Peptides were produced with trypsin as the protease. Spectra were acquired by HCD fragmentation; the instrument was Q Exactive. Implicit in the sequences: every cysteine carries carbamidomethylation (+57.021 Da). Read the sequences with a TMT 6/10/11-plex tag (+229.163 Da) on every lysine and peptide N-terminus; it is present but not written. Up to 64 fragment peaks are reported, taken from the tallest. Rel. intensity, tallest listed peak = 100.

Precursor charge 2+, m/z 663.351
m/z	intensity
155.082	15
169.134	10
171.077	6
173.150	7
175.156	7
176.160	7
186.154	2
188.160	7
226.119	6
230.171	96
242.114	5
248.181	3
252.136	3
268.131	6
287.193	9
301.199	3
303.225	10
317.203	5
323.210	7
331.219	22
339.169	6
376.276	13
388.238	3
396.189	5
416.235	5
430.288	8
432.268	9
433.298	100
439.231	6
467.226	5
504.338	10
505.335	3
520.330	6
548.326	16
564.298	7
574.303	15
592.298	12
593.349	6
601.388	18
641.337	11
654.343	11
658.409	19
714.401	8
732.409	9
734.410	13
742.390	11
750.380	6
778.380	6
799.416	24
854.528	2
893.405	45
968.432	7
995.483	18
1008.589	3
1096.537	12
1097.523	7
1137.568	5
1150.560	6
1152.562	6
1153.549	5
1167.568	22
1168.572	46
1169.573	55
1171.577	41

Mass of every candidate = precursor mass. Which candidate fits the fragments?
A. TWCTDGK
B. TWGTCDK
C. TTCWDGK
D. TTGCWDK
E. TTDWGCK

C fits best. b and y ions with a match: 7 for A, 3 for B, 10 for C, 4 for D and 4 for E.

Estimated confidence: 99%
Explained peaks: tag ion (230.171); a1 (303.225); b1 (331.219); y1 (376.276); b2 (432.268); y2 (433.298); y3 (548.326); a3 (564.298); b3 (592.298); p-18^2+ (654.343); y4 (734.410); a4 (750.380); b4 (778.380); b5 (893.405); y6 (995.483)